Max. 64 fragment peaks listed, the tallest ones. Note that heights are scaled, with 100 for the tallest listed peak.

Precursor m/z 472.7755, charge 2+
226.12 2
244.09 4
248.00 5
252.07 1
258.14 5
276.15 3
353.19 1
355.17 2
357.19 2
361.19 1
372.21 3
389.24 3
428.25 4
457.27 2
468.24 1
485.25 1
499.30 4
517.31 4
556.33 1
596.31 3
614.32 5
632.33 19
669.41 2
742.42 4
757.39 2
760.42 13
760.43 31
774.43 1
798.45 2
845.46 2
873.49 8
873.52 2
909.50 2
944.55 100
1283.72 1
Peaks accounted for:
mz,ion
258.14,y2-H2O
276.15,y2
372.21,y3-NH3
389.24,y3
428.25,b4
517.31,y4
614.32,y5-H2O
632.33,y5
742.42,y6-H2O
760.42,y6
798.45,b7
873.49,y7
944.55,p
ID: ALKDQIEK
Match probability: 99%
Modified residues: none
Chemical formula: C41H73N11O14
Calculated monoisotopic mass: 943.5338 Da
Error: +2.8 ppm
Intensity explained: 70%
Precursor neutral mass: 943.536 Da

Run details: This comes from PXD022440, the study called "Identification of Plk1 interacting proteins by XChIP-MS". This sample is of Xenopus laevis origin. The proteins were cleaved with trypsin. The spectra were recorded on TripleTOF 4600.